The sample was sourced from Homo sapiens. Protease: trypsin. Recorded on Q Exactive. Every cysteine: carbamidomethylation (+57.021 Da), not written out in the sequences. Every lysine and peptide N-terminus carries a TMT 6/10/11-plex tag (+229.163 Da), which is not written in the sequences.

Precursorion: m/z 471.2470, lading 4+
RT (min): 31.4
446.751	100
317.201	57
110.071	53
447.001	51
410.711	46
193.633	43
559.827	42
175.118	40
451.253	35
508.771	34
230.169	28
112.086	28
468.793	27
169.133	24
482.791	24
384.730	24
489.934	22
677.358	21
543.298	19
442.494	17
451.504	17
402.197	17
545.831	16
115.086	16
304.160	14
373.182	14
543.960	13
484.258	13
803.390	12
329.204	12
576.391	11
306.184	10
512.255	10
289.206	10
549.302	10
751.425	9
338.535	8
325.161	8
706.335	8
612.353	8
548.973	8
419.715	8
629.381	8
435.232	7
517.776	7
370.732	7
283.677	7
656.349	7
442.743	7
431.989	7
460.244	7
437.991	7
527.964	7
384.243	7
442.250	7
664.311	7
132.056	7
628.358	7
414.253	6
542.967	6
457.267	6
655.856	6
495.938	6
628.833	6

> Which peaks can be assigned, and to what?
175.118 → y_1
304.160 → y_2
317.201 → b_1
414.253 → b_2
612.353 → b_4
384.730 → b_5^2
482.791 → b_7^2
559.827 → b_9^2
628.358 → b_10^2
373.182 → y_3-H3PO4
410.711 → y_7-H3PO4^2
460.244 → y_8-H3PO4^2
508.771 → y_9-H3PO4^2
751.425 → b_5-NH3
289.206 → a_1
446.751 → p-H3PO4^4
110.071 → imm. H
112.086 → imm. R-NH3
230.169 → whole tag
447.001 → p-H3PO4^4 isotope

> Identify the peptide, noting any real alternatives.
SPPTRPVPGHRS(ph)ER
Estimated confidence: 99%
Close rivals: -